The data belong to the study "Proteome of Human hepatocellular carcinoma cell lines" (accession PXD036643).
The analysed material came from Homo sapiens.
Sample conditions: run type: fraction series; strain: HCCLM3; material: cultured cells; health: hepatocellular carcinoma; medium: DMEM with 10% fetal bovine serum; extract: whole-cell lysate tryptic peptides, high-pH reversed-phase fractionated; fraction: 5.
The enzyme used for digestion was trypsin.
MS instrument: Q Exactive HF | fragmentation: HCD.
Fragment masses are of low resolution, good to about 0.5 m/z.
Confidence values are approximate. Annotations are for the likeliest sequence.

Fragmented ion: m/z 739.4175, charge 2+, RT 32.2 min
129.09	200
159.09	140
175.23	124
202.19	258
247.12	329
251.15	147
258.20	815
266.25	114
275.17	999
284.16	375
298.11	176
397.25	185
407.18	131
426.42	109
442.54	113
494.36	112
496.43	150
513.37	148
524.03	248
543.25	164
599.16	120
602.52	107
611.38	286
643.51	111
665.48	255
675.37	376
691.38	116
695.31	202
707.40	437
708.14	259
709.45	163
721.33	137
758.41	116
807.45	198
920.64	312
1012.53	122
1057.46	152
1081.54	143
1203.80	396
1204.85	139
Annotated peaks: y_2 +HK = 284.16 | y_3 +I = 397.25 | y_4 +V = 496.43 | y_8 = 920.64 | y_11 +PGE = 1203.80 | y_11^2+ = 602.52 | b_2 +HH = 275.17 | b_10 = 1081.54 | y_1-H2O = 129.09 | y_2-H2O = 266.25 | a_2 = 247.12 | y_11 isotope = 1204.85
Ranked matches:
1. HHPGEPLTLVIHK (confidence 90%)
Modified residues: none; Chemical formula: C68H108N20O17; Calculated mass: 1476.8201 Da; Bond coverage: 5 of 12; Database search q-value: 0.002; Order not shown by the fragments: P3-E5, P6-L9, H12-K13